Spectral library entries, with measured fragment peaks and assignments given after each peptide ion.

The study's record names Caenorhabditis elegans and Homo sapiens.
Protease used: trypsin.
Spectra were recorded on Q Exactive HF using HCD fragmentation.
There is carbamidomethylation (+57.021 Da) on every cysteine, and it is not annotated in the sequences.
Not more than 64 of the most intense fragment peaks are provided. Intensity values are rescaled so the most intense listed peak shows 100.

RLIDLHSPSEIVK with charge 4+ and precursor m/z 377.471
pico 110.062 intens. 4
pico 110.071 intens. 84 [imm H]
pico 112.087 intens. 4 [imm R-NH3]
pico 120.080 intens. 19
pico 123.117 intens. 17
pico 129.102 intens. 64 [y1-H2O]
pico 130.050 intens. 10
pico 130.086 intens. 70 [y1-NH3]
pico 136.076 intens. 5
pico 147.113 intens. 100 [y1]
pico 157.096 intens. 7 [int. SP-CO]
pico 157.108 intens. 15
pico 167.081 intens. 7 [int. SP-H2O]
pico 169.133 intens. 5
pico 183.148 intens. 5
pico 185.092 intens. 11 [int. SP]
pico 185.165 intens. 19 [int. IV-CO]
pico 197.128 intens. 7
pico 199.071 intens. 6
pico 199.180 intens. 7
pico 202.107 intens. 9
pico 211.144 intens. 5
pico 213.159 intens. 5 [int. IV]
pico 215.138 intens. 10 [int. EI-CO]
pico 217.136 intens. 7
pico 225.099 intens. 13 [int. HS]
pico 225.171 intens. 6
pico 228.133 intens. 5
pico 228.170 intens. 9 [y2-H2O]
pico 234.122 intens. 9
pico 242.197 intens. 33 [a2]
pico 243.133 intens. 6 [int. EI]
pico 244.165 intens. 7
pico 246.181 intens. 59 [y2]
pico 251.150 intens. 18 [int. LH]
pico 254.113 intens. 9
pico 270.161 intens. 5
pico 270.192 intens. 78 [b2]
pico 287.217 intens. 8
pico 294.153 intens. 7
pico 296.122 intens. 4 [int. PSE-H2O]
pico 303.666 intens. 6
pico 314.134 intens. 4 [int. PSE]
pico 337.181 intens. 6
pico 338.180 intens. 12 [int. LHS]
pico 348.166 intens. 7
pico 355.282 intens. 6 [a3]
pico 359.266 intens. 20 [y3]
pico 366.177 intens. 15 [int. DLH]
pico 383.277 intens. 12 [b3]
pico 390.175 intens. 6
pico 418.238 intens. 5 [b7 2+]
pico 453.207 intens. 9 [int. DLHS]
pico 470.297 intens. 16 [y4-H2O]
pico 488.305 intens. 7 [y4]
pico 498.302 intens. 61 [b4]
pico 512.279 intens. 5
pico 522.262 intens. 12
pico 611.388 intens. 32 [b5]
pico 633.315 intens. 5
pico 641.332 intens. 5
pico 748.442 intens. 12 [b6]
pico 759.425 intens. 5 [y7]
pico 835.476 intens. 9 [b7]
Match probability: 0.99

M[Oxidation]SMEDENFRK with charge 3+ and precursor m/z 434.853
pico 101.071 intens. 5
pico 102.055 intens. 9 [imm E]
pico 104.053 intens. 51 [imm M]
pico 110.062 intens. 4
pico 110.071 intens. 100
pico 119.081 intens. 41
pico 120.080 intens. 13 [imm F]
pico 129.102 intens. 32 [y1-H2O]
pico 130.086 intens. 19 [y1-NH3]
pico 133.043 intens. 6
pico 136.039 intens. 8
pico 136.075 intens. 8
pico 138.055 intens. 4
pico 138.066 intens. 7
pico 143.081 intens. 11
pico 145.097 intens. 5
pico 146.064 intens. 11
pico 147.113 intens. 33 [y1]
pico 153.065 intens. 5
pico 154.049 intens. 15
pico 157.133 intens. 6
pico 158.092 intens. 11
pico 159.091 intens. 6
pico 171.076 intens. 16 [b2-CH4SO]
pico 175.119 intens. 34
pico 178.134 intens. 12
pico 187.107 intens. 6
pico 191.084 intens. 9
pico 200.037 intens. 5
pico 223.155 intens. 93
pico 227.047 intens. 7
pico 232.113 intens. 4
pico 232.140 intens. 66
pico 234.089 intens. 6
pico 235.074 intens. 9 [b2]
pico 244.165 intens. 9
pico 251.150 intens. 42
pico 258.142 intens. 6
pico 262.085 intens. 12
pico 276.156 intens. 4
pico 304.176 intens. 8
pico 322.185 intens. 4
pico 369.225 intens. 5
pico 371.230 intens. 5
pico 416.199 intens. 7
pico 417.231 intens. 6
pico 417.323 intens. 17
pico 422.180 intens. 18
pico 450.281 intens. 7 [y3]
pico 498.267 intens. 4
pico 533.321 intens. 5
pico 547.282 intens. 11
pico 554.256 intens. 4
pico 561.312 intens. 4
pico 564.319 intens. 8 [y4]
pico 608.259 intens. 41
pico 618.319 intens. 70
pico 693.367 intens. 8 [y5]
pico 731.406 intens. 23
pico 732.399 intens. 7
pico 768.293 intens. 5
pico 808.397 intens. 12 [y6]
pico 919.420 intens. 5 [y7-H2O]
pico 937.437 intens. 13 [y7]
Match probability: 0.85
Other possibilities: MSM[Oxidation]EDENFRK [0.15]